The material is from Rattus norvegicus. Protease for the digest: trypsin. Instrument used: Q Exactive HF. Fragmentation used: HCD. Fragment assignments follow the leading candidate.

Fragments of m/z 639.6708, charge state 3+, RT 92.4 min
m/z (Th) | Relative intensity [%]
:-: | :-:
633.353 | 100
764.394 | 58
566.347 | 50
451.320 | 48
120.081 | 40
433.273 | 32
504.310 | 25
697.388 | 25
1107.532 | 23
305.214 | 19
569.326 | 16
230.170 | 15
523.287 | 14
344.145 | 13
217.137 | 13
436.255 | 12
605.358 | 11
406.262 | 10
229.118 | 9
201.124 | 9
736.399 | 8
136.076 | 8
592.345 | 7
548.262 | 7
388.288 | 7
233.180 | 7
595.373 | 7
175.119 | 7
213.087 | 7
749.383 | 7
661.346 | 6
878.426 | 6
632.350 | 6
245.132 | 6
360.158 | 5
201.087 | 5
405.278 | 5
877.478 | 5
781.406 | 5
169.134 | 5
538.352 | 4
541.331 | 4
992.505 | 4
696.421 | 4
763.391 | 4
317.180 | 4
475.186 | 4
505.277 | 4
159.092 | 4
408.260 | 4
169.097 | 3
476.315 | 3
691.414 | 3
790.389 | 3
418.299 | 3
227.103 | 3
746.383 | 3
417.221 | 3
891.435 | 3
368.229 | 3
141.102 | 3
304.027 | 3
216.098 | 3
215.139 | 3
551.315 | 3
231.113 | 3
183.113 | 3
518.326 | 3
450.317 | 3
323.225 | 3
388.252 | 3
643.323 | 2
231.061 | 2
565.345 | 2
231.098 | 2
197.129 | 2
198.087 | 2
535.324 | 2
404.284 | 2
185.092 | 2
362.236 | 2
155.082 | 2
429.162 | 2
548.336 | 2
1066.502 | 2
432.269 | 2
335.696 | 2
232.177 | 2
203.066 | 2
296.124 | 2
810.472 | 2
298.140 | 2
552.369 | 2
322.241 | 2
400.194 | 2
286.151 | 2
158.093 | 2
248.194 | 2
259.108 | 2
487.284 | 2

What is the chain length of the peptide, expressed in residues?
The peptide has 11 residues.

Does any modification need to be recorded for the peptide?
Yep: a TMTpro tag on the N-terminus and a TMTpro tag on K11.

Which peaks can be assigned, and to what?
201.087: int. AE | 201.124: int. LD-CO | 203.066: int. DD-CO | 217.137: int. ML-CO | 229.118: int. LD | 231.061: int. DD | 245.132: int. ML | 305.214: tag ion | 344.145: int. LDD | 360.158: int. MLD | 405.278: a1+ | 433.273: b1+ | 451.320: y1+ | 475.186: int. MLDD | 476.315: a2+ | 487.284: b2-NH3+ | 504.310: b2+ | 548.336: y2-H2O+ | 566.347: y2+ | 605.358: a3+ | 633.353: b3+ | 697.388: y3+ | 736.399: a4+ | 746.383: b4-H2O+ | 764.394: b4+ | 810.472: y4+ | 877.478: b5+ | 992.505: b6+ | 1107.532: b7+

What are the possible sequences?
[+304.2071]-QAEMLDDLMDK[+304.2071]
Assignment confidence: secure, 99%
Likely co-fragmented peptide: [+304.2071]-MSPEEFTEIMNQR, 3+, precursor 639.31. Ions: 175.119: y1+ | 417.221: y3+ | 523.287: b2+ | 548.262: y4+ | 661.346: y5+ | 749.383: b4+ | 790.389: y6+ | 878.426: b5+ | 891.435: y7+